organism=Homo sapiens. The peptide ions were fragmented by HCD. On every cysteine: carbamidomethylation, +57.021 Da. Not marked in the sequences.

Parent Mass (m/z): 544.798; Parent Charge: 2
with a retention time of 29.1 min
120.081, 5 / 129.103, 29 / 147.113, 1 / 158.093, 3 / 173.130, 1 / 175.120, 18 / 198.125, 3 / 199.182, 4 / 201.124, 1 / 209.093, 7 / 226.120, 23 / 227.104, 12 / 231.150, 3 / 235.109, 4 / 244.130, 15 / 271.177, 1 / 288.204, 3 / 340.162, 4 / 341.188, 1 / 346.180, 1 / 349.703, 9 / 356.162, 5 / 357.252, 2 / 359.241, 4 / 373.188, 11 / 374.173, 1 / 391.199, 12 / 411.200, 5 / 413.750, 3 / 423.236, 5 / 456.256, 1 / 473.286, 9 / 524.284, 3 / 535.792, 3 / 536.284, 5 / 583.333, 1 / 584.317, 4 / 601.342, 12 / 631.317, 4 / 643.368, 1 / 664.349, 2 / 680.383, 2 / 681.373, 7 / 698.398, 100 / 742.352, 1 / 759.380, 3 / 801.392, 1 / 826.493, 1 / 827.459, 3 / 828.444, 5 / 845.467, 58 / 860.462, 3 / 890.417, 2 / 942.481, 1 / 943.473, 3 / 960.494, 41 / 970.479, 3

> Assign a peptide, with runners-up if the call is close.
1) KDFPQNAIR: 0.99

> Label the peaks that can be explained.
immonium F: 120.081
y1-NH3: 158.093
y1: 175.120
b2-H2O: 226.120
b2-NH3: 227.104
b2: 244.130
y2-NH3: 271.177
y2: 288.204
int(PQN): 340.162
y6-NH3²⁺: 341.188
y6²⁺: 349.703
y3: 359.241
b3-H2O: 373.188
b3-NH3: 374.173
b3: 391.199
int(PQNA): 411.200
y7²⁺: 423.236
y4-NH3: 456.256
y4: 473.286
int(PQNAI): 524.284
precursor-H2O²⁺: 535.792
precursor-NH3²⁺: 536.284
y5-NH3: 584.317
y5: 601.342
y6-NH3: 681.373
y6: 698.398
b7: 801.392
y7-NH3: 828.444
y7: 845.467
y8-H2O: 942.481
y8-NH3: 943.473
y8: 960.494

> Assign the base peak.
m/z 698.398 is assigned as y6, that is, the last 6 residues (PQNAIR), charge 1+.

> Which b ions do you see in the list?
b2, b3 and b7.

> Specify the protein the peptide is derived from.
Thioredoxin-related transmembrane protein 1 (TMX1, Q9H3N1), residues 259 to 267.